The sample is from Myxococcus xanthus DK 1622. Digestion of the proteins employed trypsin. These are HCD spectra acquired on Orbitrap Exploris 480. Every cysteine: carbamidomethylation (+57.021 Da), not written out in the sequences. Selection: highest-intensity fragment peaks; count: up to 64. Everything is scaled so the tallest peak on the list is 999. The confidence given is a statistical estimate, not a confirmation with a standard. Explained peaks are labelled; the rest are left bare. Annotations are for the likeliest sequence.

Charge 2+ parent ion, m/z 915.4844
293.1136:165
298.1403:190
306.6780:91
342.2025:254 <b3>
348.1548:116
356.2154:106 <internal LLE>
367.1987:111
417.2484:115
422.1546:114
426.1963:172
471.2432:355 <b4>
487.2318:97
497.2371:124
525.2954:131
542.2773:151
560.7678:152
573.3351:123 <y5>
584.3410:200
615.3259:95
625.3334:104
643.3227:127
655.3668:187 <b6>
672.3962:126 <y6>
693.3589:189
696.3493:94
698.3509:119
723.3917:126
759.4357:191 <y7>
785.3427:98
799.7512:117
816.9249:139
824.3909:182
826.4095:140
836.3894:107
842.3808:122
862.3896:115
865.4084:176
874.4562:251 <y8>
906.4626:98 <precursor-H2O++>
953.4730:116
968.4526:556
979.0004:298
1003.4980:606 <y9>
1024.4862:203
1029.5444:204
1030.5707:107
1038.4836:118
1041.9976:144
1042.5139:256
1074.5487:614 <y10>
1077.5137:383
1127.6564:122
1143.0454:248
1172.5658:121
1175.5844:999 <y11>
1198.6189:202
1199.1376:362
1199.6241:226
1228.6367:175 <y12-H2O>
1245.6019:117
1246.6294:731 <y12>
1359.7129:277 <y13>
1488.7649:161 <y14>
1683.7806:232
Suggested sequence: DLLELATAEDSVGDLLR - uncertain, 45%; DLIELATAEDSVGDLLR - uncertain, 45%
The sequence fits with Ile and with Leu.